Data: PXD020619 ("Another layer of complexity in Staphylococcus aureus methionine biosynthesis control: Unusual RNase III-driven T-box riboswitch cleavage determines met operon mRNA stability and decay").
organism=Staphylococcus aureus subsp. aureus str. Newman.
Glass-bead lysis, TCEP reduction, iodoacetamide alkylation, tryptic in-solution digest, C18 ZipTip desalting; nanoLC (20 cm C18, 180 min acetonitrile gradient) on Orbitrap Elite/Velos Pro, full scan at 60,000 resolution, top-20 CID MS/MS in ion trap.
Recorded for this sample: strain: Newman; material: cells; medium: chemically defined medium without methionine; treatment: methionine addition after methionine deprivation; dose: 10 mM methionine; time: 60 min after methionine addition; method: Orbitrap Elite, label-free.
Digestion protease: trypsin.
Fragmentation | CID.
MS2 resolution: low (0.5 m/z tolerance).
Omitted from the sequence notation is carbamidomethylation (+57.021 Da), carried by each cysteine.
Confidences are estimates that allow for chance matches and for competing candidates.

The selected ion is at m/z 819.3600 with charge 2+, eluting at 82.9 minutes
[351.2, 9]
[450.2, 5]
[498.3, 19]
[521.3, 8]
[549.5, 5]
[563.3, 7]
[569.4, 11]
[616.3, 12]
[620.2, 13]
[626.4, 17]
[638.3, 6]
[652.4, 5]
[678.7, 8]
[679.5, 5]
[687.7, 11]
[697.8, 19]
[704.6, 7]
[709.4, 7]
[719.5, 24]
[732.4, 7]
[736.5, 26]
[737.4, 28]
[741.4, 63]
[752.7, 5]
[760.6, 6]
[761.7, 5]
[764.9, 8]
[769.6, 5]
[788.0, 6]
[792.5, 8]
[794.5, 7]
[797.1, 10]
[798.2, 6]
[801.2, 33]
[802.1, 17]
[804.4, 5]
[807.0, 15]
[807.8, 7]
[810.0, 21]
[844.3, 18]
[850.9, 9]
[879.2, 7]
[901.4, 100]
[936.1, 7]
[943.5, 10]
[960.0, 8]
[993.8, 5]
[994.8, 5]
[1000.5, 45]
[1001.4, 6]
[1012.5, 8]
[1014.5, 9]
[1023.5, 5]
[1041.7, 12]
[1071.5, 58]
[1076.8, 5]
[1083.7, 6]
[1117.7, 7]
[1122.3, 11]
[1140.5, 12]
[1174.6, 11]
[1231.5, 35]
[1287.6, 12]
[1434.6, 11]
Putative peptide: none found